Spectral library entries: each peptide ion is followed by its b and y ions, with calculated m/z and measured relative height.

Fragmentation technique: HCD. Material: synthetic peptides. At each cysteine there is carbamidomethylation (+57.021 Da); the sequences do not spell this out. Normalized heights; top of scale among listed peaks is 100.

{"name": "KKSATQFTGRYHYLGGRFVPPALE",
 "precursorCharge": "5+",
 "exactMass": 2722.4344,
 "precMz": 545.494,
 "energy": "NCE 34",
 "peaks": {"129.102": [28, "b2++"], "148.060": [100, "y1"], "257.197": [7, "b2"], "261.145": [19, "y2"], "415.266": [1, "b4"], "429.234": [2, "y4"], "469.249": [4, "b12+++"], "516.314": [2, "b5"], "523.604": [4, "b13+++"], "526.287": [2, "y5"], "561.298": [3, "b14+++"], "634.841": [1, "b11++"], "644.373": [2, "b6"], "651.346": [3, "b17+++"], "700.369": [6, "b18+++"], "703.370": [11, "b12++"], "728.391": [5, "y13++"], "733.392": [73, "b19+++"], "765.743": [8, "b20+++"], "784.902": [2, "b13++"], "798.094": [7, "b21+++"], "821.773": [20, "b22+++"], "823.089": [3, "y22+++"], "1104.571": [7, "y19++"]}}

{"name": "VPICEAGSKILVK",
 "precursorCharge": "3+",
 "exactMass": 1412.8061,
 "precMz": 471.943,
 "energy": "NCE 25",
 "peaks": {"147.113": [11, "y1"], "197.128": [8, "b2"], "408.271": [13, "y8++"], "552.808": [29, "y10++"], "584.823": [5, "b11++"], "599.286": [3, "b5"], "609.350": [42, "y11++"], "657.876": [100, "y12++"]}}

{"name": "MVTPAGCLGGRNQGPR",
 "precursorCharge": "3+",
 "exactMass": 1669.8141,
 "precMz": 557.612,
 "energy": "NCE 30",
 "peaks": {"231.116": [20, "b2"], "332.164": [9, "b3"], "421.223": [2, "y8++"], "477.765": [2, "y9++"], "557.780": [4, "y10++"], "586.291": [15, "y11++"], "621.810": [21, "y12++"], "670.336": [100, "y13++"], "720.860": [63, "y14++"], "770.394": [10, "y15++"]}}

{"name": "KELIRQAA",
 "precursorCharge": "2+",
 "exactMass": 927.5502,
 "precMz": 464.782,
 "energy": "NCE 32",
 "peaks": {"161.092": [2, "y2"], "258.145": [5, "b2"], "289.151": [1, "y3"], "371.229": [4, "b3"], "384.740": [2, "b6++"], "420.259": [3, "b7++"], "445.252": [11, "y4"], "484.313": [1, "b4"], "558.336": [25, "y5"], "671.420": [81, "y6"], "800.462": [100, "y7"]}}

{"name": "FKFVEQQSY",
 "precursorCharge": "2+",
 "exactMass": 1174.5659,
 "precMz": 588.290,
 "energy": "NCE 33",
 "peaks": {"182.081": [100, "y1"], "269.113": [65, "y2"], "276.171": [40, "b2"], "390.208": [10, "b6++"], "397.172": [9, "y3"], "423.239": [29, "b3"], "522.307": [20, "b4"], "525.230": [3, "y4"], "651.350": [21, "b5"], "779.409": [14, "b6"], "907.467": [10, "b7"], "994.499": [7, "b8"], "1028.505": [4, "y8"]}}

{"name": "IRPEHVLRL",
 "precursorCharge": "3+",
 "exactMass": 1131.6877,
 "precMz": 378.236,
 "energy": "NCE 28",
 "peaks": {"132.102": [1, "y1"], "250.681": [2, "y4++"], "270.192": [13, "b2"], "288.203": [24, "y2"], "317.177": [58, "b5++"], "319.211": [19, "y5++"], "366.711": [6, "b6++"], "383.732": [1, "y6++"], "401.287": [83, "y3"], "423.253": [1, "b7++"], "432.259": [13, "y7++"], "496.288": [66, "b4"], "500.355": [100, "y4"], "510.309": [19, "y8++"], "633.347": [42, "b5"], "637.414": [10, "y5"], "766.457": [2, "y6"]}}

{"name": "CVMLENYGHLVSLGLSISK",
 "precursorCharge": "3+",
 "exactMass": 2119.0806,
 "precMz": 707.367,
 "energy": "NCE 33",
 "peaks": {"147.113": [27, "y1"], "234.145": [48, "y2"], "260.106": [100, "b2"], "347.229": [14, "y3"], "391.147": [32, "b3"], "434.261": [23, "y4"], "504.231": [2, "b4"], "547.345": [6, "y5"], "552.734": [6, "b9++"], "577.351": [9, "y11++"], "604.366": [22, "y6"], "605.861": [2, "y12++"], "687.393": [6, "y13++"], "717.451": [10, "y7"], "744.414": [24, "y14++"], "804.483": [37, "y8"], "808.936": [24, "y15++"], "865.478": [28, "y16++"], "903.551": [35, "y9"], "930.998": [48, "y17++"], "1016.635": [20, "y10"], "1153.694": [8, "y11"], "1210.715": [14, "y12"]}}

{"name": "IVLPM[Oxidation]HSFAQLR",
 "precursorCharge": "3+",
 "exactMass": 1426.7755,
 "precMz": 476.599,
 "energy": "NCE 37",
 "peaks": {"175.119": [20, "y1"], "213.160": [53, "b2"], "288.203": [6, "y2"], "416.262": [9, "y3"], "429.733": [60, "y7++"], "471.249": [18, "b8++"], "487.299": [23, "y4"], "503.250": [17, "y8++"], "551.777": [36, "y9++"], "608.319": [4, "y10++"], "634.367": [42, "y5"], "721.399": [100, "y6"], "858.458": [74, "y7"], "941.491": [23, "b8"], "1005.493": [5, "y8"], "1102.546": [2, "y9"]}}